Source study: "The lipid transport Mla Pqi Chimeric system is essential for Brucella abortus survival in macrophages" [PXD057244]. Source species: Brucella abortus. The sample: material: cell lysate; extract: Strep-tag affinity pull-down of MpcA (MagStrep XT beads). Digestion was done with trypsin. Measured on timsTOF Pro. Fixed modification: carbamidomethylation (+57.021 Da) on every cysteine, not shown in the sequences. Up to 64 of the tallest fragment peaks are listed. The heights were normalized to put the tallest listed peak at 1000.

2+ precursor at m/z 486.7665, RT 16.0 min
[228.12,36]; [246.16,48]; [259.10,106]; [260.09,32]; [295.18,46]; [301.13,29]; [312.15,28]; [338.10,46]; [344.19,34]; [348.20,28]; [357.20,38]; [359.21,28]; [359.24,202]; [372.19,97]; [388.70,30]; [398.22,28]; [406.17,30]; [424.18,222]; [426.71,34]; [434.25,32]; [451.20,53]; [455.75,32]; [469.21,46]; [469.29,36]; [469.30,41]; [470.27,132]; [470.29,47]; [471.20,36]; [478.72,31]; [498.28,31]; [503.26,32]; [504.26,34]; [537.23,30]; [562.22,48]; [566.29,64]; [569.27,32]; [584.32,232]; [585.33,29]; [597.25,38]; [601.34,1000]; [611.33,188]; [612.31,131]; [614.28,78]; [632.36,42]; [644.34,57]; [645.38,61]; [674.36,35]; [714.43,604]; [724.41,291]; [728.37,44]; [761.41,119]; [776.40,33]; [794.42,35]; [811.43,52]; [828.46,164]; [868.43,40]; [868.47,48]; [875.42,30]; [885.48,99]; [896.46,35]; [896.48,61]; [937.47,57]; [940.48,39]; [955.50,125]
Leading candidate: SGNLNQLAR
ID confidence: 99%
Alternatives: none close
Mods: none; Molecular formula: C39H69N15O14; Error: +3.7 ppm; Matched intensity: 53%; Bond coverage: 6 of 8; Protein match: Peptidyl-prolyl cis-trans isomerase, hypothetical (BruAb1_0703, Q57E56); Position in protein: 63-71; Observed mass: 971.518 Da; Residues whose order the peaks leave open: N5-Q6, A8-R9
Fragment ions: 246.16 = y2; 259.10 = b3; 344.19 = a4; 359.24 = y3; 372.19 = b4; 469.21 = b5-NH3; 469.29 = y4-H2O; 470.27 = y4-NH3; 584.32 = y5-NH3; 597.25 = b6-NH3; 601.34 = y5; 614.28 = b6; 714.43 = y6; 811.43 = y7-NH3; 828.46 = y7; 868.47 = y8-NH3; 885.48 = y8